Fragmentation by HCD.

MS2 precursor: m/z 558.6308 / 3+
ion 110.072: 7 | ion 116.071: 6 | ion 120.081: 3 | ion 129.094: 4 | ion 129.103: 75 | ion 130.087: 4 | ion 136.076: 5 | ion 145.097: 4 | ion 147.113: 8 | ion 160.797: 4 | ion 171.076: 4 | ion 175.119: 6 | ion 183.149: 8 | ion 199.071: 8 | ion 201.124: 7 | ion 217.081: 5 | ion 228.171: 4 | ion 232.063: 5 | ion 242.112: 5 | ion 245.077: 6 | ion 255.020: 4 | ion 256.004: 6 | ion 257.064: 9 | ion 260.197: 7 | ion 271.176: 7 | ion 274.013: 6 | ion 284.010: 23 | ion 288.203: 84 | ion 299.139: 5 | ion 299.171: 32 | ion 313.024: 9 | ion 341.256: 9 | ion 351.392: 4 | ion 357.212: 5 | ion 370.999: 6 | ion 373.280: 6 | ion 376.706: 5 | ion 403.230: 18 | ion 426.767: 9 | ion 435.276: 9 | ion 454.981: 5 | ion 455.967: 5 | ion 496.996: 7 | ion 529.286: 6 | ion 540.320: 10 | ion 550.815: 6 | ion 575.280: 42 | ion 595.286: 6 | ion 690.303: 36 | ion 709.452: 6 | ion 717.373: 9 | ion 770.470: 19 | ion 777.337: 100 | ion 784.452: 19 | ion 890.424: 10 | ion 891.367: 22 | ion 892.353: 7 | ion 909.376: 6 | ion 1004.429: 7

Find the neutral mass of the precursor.
1672.871 Da, which is the difference m/z − 1.00728 multiplied by 3.

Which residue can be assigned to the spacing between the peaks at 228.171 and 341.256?
Gap: 113.085 | Match: leucine or isoleucine (L/I) | Residue mass: 113.084

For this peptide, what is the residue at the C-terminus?
Arginine (R)

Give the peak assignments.
y1+	175.12
y2+	288.20
y3+	403.23
y5+	575.28
y6+	690.30
y7+	777.34
y8+	890.42
b2+	228.17
b3+	341.26
b6++	357.21
b7+	784.45
y2-NH3+	271.18
internal-LS	201.12
internal-DE-CO	217.08
internal-DE	245.08

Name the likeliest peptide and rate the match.
KVIKDEALSDGDDLR (99%)

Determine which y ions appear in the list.
y1, y2, y3, y5, y6, y7 and y8.

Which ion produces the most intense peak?
The identity of the m/z 777.337 peak is y7+: the last 7 residues (SDGDDLR), charge 1+.

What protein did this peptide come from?
DNA repair protein complementing XP-C cells (XPC, Q01831), residues 86 to 100.